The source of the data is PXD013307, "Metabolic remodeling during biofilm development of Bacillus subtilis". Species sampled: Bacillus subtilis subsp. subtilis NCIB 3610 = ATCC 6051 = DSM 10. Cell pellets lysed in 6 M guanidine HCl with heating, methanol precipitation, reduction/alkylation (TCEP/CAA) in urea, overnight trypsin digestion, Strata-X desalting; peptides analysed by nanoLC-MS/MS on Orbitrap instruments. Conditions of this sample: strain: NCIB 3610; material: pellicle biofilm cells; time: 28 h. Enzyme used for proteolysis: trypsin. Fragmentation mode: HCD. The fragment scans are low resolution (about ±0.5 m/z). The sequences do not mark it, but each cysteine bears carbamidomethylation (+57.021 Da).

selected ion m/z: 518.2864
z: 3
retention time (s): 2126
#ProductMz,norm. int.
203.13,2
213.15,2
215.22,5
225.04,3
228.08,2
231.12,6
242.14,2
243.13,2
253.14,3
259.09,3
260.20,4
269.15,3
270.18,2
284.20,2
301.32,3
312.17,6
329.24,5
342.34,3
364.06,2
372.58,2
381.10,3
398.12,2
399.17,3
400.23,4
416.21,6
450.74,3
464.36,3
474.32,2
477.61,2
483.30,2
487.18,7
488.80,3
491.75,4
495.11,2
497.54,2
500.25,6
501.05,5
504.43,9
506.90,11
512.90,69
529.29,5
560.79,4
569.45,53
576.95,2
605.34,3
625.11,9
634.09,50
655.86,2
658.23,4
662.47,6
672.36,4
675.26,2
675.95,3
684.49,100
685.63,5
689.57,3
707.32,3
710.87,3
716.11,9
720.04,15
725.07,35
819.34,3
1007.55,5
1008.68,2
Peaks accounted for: 329.24 = y3 +PGR, 464.36 = y8++, 634.09 = y11++ +ELP, 684.49 = y12++ +T, 720.04 = y13++ +A, 312.17 = y3-NH3, 625.11 = y11-H2O++, 269.15 = b3-H2O, 512.90 = b9++ or y9++, 569.45 = b10++ or y10++
Leading candidate: NATELPLREISPGR (0.99)
Error: +0.3 ppm; Matched intensity: 58%; Protein match: Bacillopeptidase F (bpr, P16397); Protein positions: 1376-1389; Measured neutral mass: 1551.837 Da; Order not shown by the fragments: E4-P6, L7-S11, P12-R14